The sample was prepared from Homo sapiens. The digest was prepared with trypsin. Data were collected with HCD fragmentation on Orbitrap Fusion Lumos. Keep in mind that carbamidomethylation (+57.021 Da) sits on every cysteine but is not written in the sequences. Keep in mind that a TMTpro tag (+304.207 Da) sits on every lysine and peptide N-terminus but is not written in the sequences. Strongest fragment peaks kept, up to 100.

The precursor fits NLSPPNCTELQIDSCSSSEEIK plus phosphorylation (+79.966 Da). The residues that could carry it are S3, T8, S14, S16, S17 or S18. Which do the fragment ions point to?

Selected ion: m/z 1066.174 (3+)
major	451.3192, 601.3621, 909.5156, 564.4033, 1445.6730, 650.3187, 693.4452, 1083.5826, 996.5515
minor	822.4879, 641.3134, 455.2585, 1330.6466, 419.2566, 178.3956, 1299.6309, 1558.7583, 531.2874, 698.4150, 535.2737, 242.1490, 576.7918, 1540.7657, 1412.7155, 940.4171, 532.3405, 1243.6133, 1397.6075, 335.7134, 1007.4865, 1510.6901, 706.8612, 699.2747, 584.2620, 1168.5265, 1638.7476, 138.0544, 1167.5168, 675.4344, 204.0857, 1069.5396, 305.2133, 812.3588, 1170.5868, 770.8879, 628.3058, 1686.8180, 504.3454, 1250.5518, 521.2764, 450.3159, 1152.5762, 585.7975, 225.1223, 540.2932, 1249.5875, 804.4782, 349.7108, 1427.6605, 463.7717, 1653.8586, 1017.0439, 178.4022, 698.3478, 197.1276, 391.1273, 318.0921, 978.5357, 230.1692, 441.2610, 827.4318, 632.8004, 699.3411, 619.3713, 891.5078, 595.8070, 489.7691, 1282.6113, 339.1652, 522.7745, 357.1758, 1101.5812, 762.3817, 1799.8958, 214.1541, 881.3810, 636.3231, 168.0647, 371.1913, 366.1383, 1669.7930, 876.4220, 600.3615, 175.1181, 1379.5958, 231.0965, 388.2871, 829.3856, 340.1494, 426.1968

The site is S3, and the peptide is written NLS(+79.97)PPNCTELQIDSCSSSEEIK. b6 at 1007.4865, b7 at 1167.5168 and y19++ at 1249.5875 will fit S3 but will not fit T8. Agreement with y9 at 1330.6466, b9 at 1397.6075 and y10 at 1445.6730 is found for S3 but not for S14. S3 fits y7 at 1083.5826, y9 at 1330.6466 and y10 at 1445.6730; the alternative, S16, fails to.

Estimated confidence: 99%
Peak annotations: 214.1541 is LQ-CO internal, 231.0965 is TE internal, 242.1490 is LQ internal, 305.2133 is intact tag, 357.1758 is QID internal, 371.1913 is ELQ internal, 391.1273 is CTE internal, 419.2566 is b1, 451.3192 is y1, 455.2585 is y5++, 489.7691 is y6-H2O++, 504.3454 is a2, 532.3405 is b2, 564.4033 is y2, 601.3621 is b3-H3PO4, 675.4344 is y3-H2O, 693.4452 is y3, 698.4150 is b4-H3PO4, 699.2747 is PPNCTE internal, 699.3411 is b3, 804.4782 is y4-H2O, 822.4879 is y4, 876.4220 is b5-NH3, 891.5078 is y5-H2O, 909.5156 is y5, 978.5357 is y6-H2O, 996.5515 is y6, 1007.4865 is b6, 1069.5396 is b7-H3PO4, 1083.5826 is y7, 1167.5168 is b7, 1168.5265 is b7 iso1, 1170.5868 is b8-H3PO4, 1243.6133 is y8, 1249.5875 is y19++, 1250.5518 is b8-H2O, 1299.6309 is b9-H3PO4, 1330.6466 is y9, 1379.5958 is b9-H2O, 1397.6075 is b9, 1412.7155 is b10-H3PO4, 1427.6605 is y10-H2O, 1445.6730 is y10, 1510.6901 is b10, 1540.7657 is b11-H3PO4, 1558.7583 is y11, 1638.7476 is b11, 1653.8586 is b12-H3PO4, 1669.7930 is y12-NH3, 1686.8180 is y12, 1799.8958 is y13